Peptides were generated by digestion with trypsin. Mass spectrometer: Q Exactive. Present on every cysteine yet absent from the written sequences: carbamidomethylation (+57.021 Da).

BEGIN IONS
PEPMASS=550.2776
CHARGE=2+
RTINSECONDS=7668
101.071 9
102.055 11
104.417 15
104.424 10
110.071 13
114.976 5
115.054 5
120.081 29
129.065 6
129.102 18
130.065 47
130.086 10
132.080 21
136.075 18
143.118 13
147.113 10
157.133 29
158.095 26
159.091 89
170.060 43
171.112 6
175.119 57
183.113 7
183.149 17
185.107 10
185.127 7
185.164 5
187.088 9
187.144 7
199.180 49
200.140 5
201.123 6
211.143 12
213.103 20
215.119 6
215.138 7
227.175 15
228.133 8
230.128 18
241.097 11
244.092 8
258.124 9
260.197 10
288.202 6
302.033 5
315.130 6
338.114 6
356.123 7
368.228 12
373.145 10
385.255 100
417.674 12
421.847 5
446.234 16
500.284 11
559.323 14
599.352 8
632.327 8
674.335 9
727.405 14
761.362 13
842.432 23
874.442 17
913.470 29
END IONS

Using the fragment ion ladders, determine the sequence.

A precursor at m/z 550.2776 with charge 2+ means a neutral mass of 1098.541 Da.

The y series is read from the C-terminus and starts from water plus a proton (19.018):
y1 175.119: +156.101 = R
y2 288.202: +113.083 = L/I
y3 385.255: +97.053 = P
y4 500.284: +115.029 = D
y5 599.352: +99.068 = V
y6 727.405: +128.053 = Q
y7 842.432: +115.027 = D
y8 913.470: +71.038 = A
From the last y ion to the intact peptide (MH+): 186.08 = W

Starting from a proton (1.007), the b series reads from the N-terminus:
b2 258.124: +257.117 = perhaps A + W, or E + Q (order unknown)
b3 373.145: +115.021 = D

Spectrum assigned to WADQVDPLR (calc. 1098.546 Da). Caveat: nothing in these steps tells L from I.

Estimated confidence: 0.99
Marked peaks: Q immonium at 101.071 | y1-NH3 at 158.095 | W immonium at 159.091 | y1 at 175.119 | a2 at 230.128 | b2 at 258.124 | y2 at 288.202 | ADQ internal at 315.130 | y3-NH3 at 368.228 | b3 at 373.145 | y3 at 385.255 | y4 at 500.284 | y5 at 599.352 | y6 at 727.405 | y7 at 842.432 | y8 at 913.470